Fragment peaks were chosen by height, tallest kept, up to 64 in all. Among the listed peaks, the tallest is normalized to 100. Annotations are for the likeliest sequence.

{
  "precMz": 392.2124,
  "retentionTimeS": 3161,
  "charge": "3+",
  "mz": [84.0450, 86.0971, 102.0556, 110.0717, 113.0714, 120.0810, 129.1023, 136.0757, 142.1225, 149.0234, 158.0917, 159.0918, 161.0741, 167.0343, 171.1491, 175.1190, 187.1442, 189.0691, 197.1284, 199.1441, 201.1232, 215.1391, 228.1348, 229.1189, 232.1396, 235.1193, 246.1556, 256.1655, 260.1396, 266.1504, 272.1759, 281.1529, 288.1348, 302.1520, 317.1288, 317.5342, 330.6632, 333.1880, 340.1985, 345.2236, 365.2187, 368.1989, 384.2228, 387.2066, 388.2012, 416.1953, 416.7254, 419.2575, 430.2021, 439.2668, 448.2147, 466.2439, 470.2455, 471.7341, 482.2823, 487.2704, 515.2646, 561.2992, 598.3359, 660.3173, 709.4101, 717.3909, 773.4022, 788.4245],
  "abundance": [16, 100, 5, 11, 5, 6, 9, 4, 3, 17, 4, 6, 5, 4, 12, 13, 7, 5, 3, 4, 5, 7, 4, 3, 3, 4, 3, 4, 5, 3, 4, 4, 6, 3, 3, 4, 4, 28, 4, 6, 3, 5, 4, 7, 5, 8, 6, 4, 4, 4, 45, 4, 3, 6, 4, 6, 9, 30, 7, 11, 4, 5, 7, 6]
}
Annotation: y1 (175.12) | y2 (246.16) | y3 (333.19) | y4 (448.21) | y5 (561.30) | y5++ (281.15) | y7 (717.39) | y8 (788.42) | b2 (199.14) | b3 (256.17) | b4 (387.21) | b6 (515.26) | y1-NH3 (158.09) | y4-H2O (430.20) | b8-H2O (709.41) | a2 (171.15) | a6 (487.27) | int GM-CO (161.07) | int GM (189.07) | int LD-CO (201.12) | int AGV (228.13) | int LD (229.12) | int GMAG (317.13) | imm L/I (86.10)
Candidate sequences:
- VVGMAGVLDSAR (0.99)
Chemical formula: C49H87N15O16S; Monoisotopic mass: 1173.6176 Da; Bonds covered: 10 of 11; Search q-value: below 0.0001; From protein: Malate dehydrogenase (mdh, A1AZH9); Location: 141-152; Protein's organism: Paracoccus denitrificans

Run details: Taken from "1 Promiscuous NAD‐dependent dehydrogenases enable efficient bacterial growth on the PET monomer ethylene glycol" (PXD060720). The sample originates from Paracoccus denitrificans SD1. Sample conditions: material: cells. Enzyme: trypsin. Acquired on Orbitrap Exploris 480 with HCD.